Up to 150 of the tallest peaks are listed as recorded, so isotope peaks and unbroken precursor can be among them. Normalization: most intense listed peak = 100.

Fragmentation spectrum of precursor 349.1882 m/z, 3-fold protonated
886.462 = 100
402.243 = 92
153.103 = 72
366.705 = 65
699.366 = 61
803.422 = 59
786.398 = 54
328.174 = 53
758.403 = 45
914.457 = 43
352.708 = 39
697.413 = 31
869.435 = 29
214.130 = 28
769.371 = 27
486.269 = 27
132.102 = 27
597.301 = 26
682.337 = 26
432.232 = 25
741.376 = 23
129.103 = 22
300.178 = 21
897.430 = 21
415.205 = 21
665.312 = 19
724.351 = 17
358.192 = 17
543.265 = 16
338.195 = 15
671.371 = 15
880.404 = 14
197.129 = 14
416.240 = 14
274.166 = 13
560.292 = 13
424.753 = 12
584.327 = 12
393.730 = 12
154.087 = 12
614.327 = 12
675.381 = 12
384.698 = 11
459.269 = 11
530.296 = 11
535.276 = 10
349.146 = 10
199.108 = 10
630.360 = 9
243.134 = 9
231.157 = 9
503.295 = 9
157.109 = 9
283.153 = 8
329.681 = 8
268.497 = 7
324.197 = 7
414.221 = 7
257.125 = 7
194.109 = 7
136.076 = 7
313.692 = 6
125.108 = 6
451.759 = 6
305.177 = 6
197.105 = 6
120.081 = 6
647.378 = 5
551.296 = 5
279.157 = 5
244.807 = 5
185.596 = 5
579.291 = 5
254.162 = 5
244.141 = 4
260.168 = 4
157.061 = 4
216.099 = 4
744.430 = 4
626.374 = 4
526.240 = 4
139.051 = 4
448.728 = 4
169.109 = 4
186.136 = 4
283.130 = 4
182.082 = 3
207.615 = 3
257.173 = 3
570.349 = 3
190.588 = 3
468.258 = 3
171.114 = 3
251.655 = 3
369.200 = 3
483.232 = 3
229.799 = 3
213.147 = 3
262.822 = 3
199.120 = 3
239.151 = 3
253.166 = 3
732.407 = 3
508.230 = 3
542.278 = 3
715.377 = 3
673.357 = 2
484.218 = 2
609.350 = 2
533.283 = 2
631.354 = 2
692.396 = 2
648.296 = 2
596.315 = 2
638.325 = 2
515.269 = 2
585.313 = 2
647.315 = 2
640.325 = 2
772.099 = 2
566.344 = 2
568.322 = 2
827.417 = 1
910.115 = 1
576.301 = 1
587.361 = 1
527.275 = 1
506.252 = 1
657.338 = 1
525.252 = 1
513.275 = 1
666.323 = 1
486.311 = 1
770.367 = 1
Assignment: RGNSQRSQL (99%)
PTMs: none | Elemental formula: C40H72N18O15 | Error: +0.3 ppm | Matched intensity: 39% | From protein: HIG1 domain family member 2A, mitochondrial (HIGD2A, Q9BW72) | Location: 69-77 | Neutral mass: 1044.543 Da | Order not shown by the fragments: R1-G2
Explained peaks: y1 = 132.102 | a2 = 186.136 | b2-NH3 = 197.105 | b2 = 214.130 | y2-NH3 = 243.134 | a3 = 300.178 | b3 = 328.174 | b7-H2O++ = 384.698 | b4 = 415.205 | b8-H2O++ = 448.728 | y4-NH3 = 486.269 | y4 = 503.295 | a5 = 515.269 | b5-H2O = 525.252 | b5-NH3 = 526.240 | b5 = 543.265 | y5-NH3 = 614.327 | y5 = 631.354 | a6 = 671.371 | b6-NH3 = 682.337 | b6 = 699.366 | a7 = 758.403 | b7-NH3 = 769.371 | b7 = 786.398 | a8 = 886.462 | b8-NH3 = 897.430 | b8 = 914.457

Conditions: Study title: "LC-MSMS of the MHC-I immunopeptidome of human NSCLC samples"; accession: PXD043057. Source organism: Homo sapiens. The sample: material: lung tumor tissue; clinical group: non-small cell lung carcinoma; extract: MHC class I immunoprecipitation (W6/32), eluted peptides. No enzymatic digestion preceded the measurement of these peptides. The instrument in this experiment was orbitrap.